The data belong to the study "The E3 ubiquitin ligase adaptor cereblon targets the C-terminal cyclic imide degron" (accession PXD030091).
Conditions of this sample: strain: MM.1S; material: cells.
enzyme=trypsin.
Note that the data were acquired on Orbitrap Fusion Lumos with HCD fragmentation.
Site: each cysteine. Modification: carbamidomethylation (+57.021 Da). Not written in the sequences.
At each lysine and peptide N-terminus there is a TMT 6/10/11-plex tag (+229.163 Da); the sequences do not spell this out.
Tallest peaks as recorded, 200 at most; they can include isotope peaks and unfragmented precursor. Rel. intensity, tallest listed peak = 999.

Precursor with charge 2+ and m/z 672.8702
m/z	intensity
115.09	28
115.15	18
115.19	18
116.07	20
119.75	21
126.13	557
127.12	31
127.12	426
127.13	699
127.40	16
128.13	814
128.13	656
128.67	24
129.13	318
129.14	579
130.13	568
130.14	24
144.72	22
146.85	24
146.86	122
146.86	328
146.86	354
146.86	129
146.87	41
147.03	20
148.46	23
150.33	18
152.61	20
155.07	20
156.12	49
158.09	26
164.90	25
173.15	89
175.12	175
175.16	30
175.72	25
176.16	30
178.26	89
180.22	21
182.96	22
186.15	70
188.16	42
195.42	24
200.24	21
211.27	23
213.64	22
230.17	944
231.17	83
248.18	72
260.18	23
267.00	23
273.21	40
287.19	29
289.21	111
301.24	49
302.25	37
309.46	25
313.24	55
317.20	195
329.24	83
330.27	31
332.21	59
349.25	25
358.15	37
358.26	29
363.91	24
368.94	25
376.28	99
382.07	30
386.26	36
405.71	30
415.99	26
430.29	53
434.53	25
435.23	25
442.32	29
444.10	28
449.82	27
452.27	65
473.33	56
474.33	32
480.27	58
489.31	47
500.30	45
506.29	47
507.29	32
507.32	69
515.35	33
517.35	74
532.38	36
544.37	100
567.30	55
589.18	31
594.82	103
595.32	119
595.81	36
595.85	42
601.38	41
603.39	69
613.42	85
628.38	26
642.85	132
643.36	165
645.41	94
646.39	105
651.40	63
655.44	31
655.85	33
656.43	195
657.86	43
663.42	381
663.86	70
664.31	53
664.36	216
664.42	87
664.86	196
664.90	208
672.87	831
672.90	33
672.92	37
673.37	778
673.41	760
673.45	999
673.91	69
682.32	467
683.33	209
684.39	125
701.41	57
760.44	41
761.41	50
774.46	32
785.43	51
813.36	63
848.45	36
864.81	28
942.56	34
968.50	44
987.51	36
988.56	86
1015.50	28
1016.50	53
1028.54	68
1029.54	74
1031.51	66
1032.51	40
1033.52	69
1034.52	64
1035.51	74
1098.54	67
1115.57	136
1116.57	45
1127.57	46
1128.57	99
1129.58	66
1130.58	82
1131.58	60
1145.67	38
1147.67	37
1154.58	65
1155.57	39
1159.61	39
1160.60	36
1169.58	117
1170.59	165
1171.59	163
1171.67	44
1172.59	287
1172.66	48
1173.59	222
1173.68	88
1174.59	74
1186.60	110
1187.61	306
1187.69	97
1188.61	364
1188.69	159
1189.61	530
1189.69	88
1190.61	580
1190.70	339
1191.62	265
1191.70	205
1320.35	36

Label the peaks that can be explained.
126.13: tag reporter
127.12: tag reporter
127.12: tag reporter
127.13: tag reporter
128.13: tag reporter
128.13: tag reporter
129.13: tag reporter
129.14: tag reporter
130.13: tag reporter
130.14: tag reporter
158.09: y1-NH3
175.12: y1
230.17: whole tag
231.17: whole tag M+1
289.21: a1
317.20: b1
452.27: a2
480.27: b2
515.35: y2-NH3
532.38: y2
567.30: b3
645.41: y3-H2O
646.39: y3-NH3
663.42: y3
663.86: precursor-H2O++
664.31: b4-H2O
664.36: precursor-NH3++
664.86: precursor-NH3++ M+1
672.87: precursor++
673.37: precursor++ M+1
682.32: b4
683.33: b4 M+1
760.44: y4-H2O
761.41: y4-NH3
813.36: b5
848.45: y5-NH3
1028.54: y6
1029.54: y6 M+1

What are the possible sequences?
SYSDMKR 99%

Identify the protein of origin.
Serine/arginine-rich splicing factor 4 (SRSF4, Q08170, Homo sapiens), residues 149 to 155 (shared; other genes: 3).

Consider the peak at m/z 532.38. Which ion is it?
m/z 532.38 corresponds to y2, i.e. the last 2 residues (KR), charge 1+.

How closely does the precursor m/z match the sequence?
Error -1.1 ppm vs. calculated m/z 672.8709.

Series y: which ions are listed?
y1, y2, y3 and y6.